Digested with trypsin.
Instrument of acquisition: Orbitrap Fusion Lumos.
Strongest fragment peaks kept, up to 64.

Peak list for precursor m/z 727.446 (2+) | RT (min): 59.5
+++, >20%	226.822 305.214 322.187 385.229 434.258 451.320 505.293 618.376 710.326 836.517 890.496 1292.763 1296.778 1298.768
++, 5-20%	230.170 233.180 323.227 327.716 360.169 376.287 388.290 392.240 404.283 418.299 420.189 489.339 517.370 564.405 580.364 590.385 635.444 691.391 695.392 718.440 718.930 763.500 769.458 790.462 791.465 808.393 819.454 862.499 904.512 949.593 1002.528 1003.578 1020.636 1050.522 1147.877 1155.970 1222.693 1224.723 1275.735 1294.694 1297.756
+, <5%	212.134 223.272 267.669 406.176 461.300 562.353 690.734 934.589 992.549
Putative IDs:
- [+304.2071]-EALSNALK[+304.2071]: 99%
Calculated mass: 1452.8797 Da
Matched intensity: 33%
Bonds covered: 6 of 7
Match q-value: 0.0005
Order not fixed by the main ion series: S4-N5
Ions assigned: tag ion 305.214 | b1 434.258 | y1 451.320 | b2 505.293 | y2 564.405 | a3 590.385 | b3 618.376 | y3 635.444 | parent-H2O++ 718.440 | parent-NH3++ 718.930 | a5 791.465 | b5 819.454 | y5 836.517 | a6 862.499 | b6 890.496 | y6 949.593 | b7 1003.578 | y7 1020.636
Looks chimeric with: [+304.2071]-SLADVNVK[+304.2071] (2+), giving b4 691.391 | y4 763.500 | b5 790.462 | b6 904.512